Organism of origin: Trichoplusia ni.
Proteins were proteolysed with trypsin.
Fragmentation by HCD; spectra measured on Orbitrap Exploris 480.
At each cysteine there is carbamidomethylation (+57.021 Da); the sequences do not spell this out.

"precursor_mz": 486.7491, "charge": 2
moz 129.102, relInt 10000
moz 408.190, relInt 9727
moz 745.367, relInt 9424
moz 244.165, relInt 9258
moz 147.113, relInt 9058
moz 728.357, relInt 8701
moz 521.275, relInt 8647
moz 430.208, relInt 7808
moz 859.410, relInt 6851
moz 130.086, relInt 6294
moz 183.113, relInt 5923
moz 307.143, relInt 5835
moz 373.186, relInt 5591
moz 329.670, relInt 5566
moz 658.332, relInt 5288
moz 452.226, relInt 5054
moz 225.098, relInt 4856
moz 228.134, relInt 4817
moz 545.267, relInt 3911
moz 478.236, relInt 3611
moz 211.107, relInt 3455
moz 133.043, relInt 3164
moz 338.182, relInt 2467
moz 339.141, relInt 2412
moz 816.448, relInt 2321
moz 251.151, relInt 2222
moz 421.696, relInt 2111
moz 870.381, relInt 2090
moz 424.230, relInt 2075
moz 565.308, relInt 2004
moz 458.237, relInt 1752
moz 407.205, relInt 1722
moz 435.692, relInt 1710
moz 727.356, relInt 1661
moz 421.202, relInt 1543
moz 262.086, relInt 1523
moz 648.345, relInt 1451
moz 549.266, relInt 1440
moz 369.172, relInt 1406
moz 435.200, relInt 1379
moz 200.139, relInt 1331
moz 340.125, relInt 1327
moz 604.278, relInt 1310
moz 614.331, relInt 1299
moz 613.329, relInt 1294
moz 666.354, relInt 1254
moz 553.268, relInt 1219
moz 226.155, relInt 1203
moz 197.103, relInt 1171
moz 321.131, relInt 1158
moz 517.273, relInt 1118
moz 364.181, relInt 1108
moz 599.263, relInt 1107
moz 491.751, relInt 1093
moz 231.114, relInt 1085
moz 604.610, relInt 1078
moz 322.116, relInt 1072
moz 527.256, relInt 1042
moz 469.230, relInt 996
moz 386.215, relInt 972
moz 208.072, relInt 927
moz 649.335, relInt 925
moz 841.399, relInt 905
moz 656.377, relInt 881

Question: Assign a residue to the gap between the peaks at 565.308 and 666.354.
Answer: Taking the difference yields 101.046, in agreement with threonine (T), residue mass 101.048.

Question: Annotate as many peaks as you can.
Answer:
129.102	y1-H2O
130.086	y1-NH3
133.043	immonium C(cam)
147.113	y1
197.103	int(SH-CO)
200.139	a2
211.107	b2-NH3
225.098	int(SH)
228.134	b2
251.151	int(HI)
262.086	int(TC)
307.143	y2
321.131	int(NSH-H2O)
329.670	y5++
338.182	int(SHI)
339.141	int(NSH)
364.181	y6-H2O++
373.186	y6++
408.190	y3
421.202	y7-H2O++
421.696	y7-NH3++
424.230	a4
430.208	y7++
435.200	b4-NH3
452.226	b4
478.236	p-NH3++
521.275	y4
565.308	b5
648.345	b6-H2O
649.335	b6-NH3
658.332	y5
666.354	b6
727.356	y6-H2O
745.367	y6
841.399	y7-H2O
859.410	y7

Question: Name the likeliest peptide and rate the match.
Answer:
1. LNSHITCK	99%